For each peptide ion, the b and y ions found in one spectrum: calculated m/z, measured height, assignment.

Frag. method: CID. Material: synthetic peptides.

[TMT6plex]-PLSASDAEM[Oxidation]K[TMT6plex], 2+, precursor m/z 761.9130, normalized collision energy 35
440.307	14	b2
527.339	14	b3
598.376	14	b4
723.391	43	y4
800.435	100	b6
1000.515	29	b8
1083.519	14	y8

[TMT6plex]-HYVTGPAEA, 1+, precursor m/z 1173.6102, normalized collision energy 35
367.229	8	b1
530.292	39	b2
545.257	3	y6
629.361	54	b3
644.325	1	y7
730.409	45	b4
787.430	46	b5
807.388	4	y8
884.483	3	b6
955.520	24	b7
1084.562	100	b8

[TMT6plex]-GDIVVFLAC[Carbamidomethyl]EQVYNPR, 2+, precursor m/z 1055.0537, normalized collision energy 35
386.215	6	y3
402.219	86	b2
515.303	54	b3
549.278	11	y4
614.371	83	b4
648.346	9	y5
713.440	80	b5
776.405	34	y6
854.448	3	y14(2+)
860.508	74	b6
905.448	17	y7
911.961	3	y15(2+)
973.592	60	b7
1044.629	9	b8
1065.478	29	y8
1136.515	80	y9
1204.660	9	b9
1249.599	57	y10
1333.702	14	b10
1396.668	100	y11
1461.761	11	b11
1495.736	60	y12
1560.829	14	b12
1594.805	31	y13
1707.889	31	y14
1723.893	9	b13
1822.916	3	y15
1837.936	11	b14
1934.988	6	b15

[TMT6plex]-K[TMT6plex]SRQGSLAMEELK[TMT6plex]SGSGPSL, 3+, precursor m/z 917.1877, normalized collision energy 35
316.187	6	y3
373.208	4	y4
415.784	10	b3(2+)
460.240	13	y5
479.814	3	b4(2+)
481.279	1	y8(2+)
508.324	3	b5(2+)
517.262	5	y6
537.821	4	y9(2+)
551.840	8	b6(2+)
587.428	16	b1
602.343	4	y10(2+)
604.294	8	y7
608.382	19	b7(2+)
643.901	37	b8(2+)
666.864	3	y11(2+)
674.460	8	b2
709.421	29	b9(2+)
732.384	4	y12(2+)
767.903	3	y13(2+)
773.942	63	b10(2+)
824.445	24	y14(2+)
830.561	18	b3
838.464	100	b11(2+)
867.961	39	y15(2+)
895.006	15	b12(2+)
896.472	18	y16(2+)
958.620	3	b4
960.501	4	y17(2+)
961.552	34	y8
1015.641	4	b5
1038.552	13	y18(2+)
1073.635	53	b13(2+)
1074.636	47	y9
1082.068	16	y19(2+)
1102.673	11	b6
1117.151	11	b14(2+)
1145.661	19	b15(2+)
1189.177	15	b16(2+)
1203.678	39	y10
1215.757	6	b7
1217.688	33	b17(2+)
1266.215	3	b18(2+)
1286.794	11	b8
1309.731	1	b19(2+)
1332.721	10	y11
1417.835	4	b9
1463.761	10	y12
1534.798	8	y13
1546.878	4	b10
1647.882	3	y14
1675.920	6	b11
1789.004	3	b12
1791.936	3	y16
1919.995	1	y17

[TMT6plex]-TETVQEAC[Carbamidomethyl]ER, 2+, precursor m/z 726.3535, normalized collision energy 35
304.162	5	y2
331.218	21	b1
332.640	4	y5(2+)
446.203	4	y7(2+)
460.260	48	b2
464.192	8	y3
535.229	100	y4
561.308	34	b3
660.377	51	b4
664.272	21	y5
788.435	52	b5
792.331	25	y6
891.399	26	y7
917.478	95	b6
988.515	47	b7
992.447	60	y8
1121.489	30	y9
1148.546	14	b8
1277.588	36	b9

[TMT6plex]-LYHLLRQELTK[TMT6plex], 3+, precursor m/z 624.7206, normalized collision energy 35
188.642	2	y1(2+)
322.192	21	b3(2+)
343.254	24	b1
376.276	48	y1
378.734	21	b4(2+)
435.276	6	b5(2+)
477.323	46	y2
502.309	10	y6(2+)
506.318	33	b2
513.327	46	b6(2+)
558.851	10	y7(2+)
577.356	11	b7(2+)
590.407	59	y3
641.877	63	b8(2+)
643.377	49	b3
683.922	43	y9(2+)
698.419	21	b9(2+)
719.450	19	y4
748.943	10	b10(2+)
756.461	35	b4
765.454	100	y10(2+)
847.509	30	y5
869.545	14	b5
1025.646	2	b6
1282.747	2	b8
1395.831	2	b9

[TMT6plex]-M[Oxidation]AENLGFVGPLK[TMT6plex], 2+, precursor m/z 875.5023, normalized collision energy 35
376.276	33	y1
586.413	33	y3
643.434	100	y4
742.502	33	y5
804.412	17	b5
946.592	50	y7
1008.502	17	b7
1107.571	33	b8
1173.719	17	y9
1374.729	17	b11

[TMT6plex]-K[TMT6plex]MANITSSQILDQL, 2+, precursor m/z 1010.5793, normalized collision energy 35
488.271	1	y4
587.428	4	b1
601.356	1	y5
602.860	3	b7(2+)
646.376	5	b8(2+)
710.405	28	b9(2+)
718.469	2	b2
766.947	52	b10(2+)
789.506	3	b3
823.489	18	b11(2+)
881.003	100	b12(2+)
903.549	7	b4
945.032	54	b13(2+)
1016.633	4	b5
1117.680	7	b6
1204.712	5	b7
1291.744	4	b8
1419.803	6	b9
1532.887	5	b10
1645.971	2	b11
1760.998	2	b12

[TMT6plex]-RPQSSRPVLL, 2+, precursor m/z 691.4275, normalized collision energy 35
245.186	2	y2
344.254	38	y3
386.271	29	b1
441.307	9	y4
450.269	42	y8(2+)
471.278	29	b6(2+)
498.795	2	y9(2+)
519.804	2	b7(2+)
569.338	26	b8(2+)
597.408	3	y5
625.880	63	b9(2+)
684.440	5	y6
771.472	6	y7
785.447	3	b5
899.531	9	y8
941.548	6	b6
996.584	100	y9

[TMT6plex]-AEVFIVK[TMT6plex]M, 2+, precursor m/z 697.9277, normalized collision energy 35
301.207	24	b1
430.250	86	b2
507.316	56	y2
529.318	57	b3
606.385	63	y3
623.402	100	b7(2+)
676.387	70	b4
719.469	39	y4
789.471	60	b5
866.537	85	y5
888.539	49	b6
965.606	54	y6
1094.648	32	y7

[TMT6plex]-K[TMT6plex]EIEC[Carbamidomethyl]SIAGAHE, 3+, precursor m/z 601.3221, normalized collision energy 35
285.119	9	y2
356.156	1	y3
358.739	6	b2(2+)
413.178	2	y4
415.281	5	b3(2+)
479.802	7	b4(2+)
484.215	3	y5
543.748	7	y10(2+)
559.818	7	b5(2+)
587.428	4	b1
659.876	18	b7(2+)
684.331	1	y7
695.394	33	b8(2+)
723.905	77	b9(2+)
759.424	100	b10(2+)
827.953	3	b11(2+)
844.362	2	y8
973.404	1	y9

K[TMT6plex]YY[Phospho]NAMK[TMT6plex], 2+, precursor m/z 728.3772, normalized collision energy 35
346.702	1	y4(2+)
376.276	100	y1
439.704	4	b4(2+)
468.217	8	y5(2+)
475.223	5	b5(2+)
507.316	56	y2
521.328	26	b2
540.743	87	b6(2+)
549.748	8	y6(2+)
578.353	42	y3
692.396	51	y4
764.358	9	b3
878.401	26	b4
935.426	19	y5
949.438	30	b5
1080.479	90	b6
1098.489	29	y6

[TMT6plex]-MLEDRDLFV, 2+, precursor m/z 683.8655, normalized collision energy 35
265.155	3	y2
361.211	9	b1
437.736	11	b5(2+)
447.222	3	y7(2+)
474.295	8	b2
493.266	1	y4
495.250	100	b6(2+)
503.764	2	y8(2+)
551.792	27	b7(2+)
603.337	35	b3
625.326	75	b8(2+)
649.367	34	y5
718.364	33	b4
764.394	27	y6
874.465	1	b5
893.436	5	y7
989.492	3	b6
1006.520	13	y8
1102.576	4	b7

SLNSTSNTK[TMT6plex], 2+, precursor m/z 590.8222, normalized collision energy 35
315.166	8	b3
376.276	78	y1
402.198	14	b4
433.743	6	y6(2+)
477.323	56	y2
490.764	100	y7(2+)
503.246	22	b5
547.306	33	y8(2+)
678.398	86	y4
704.321	8	b7
779.446	31	y5
805.369	25	b8
866.478	25	y6
980.521	11	y7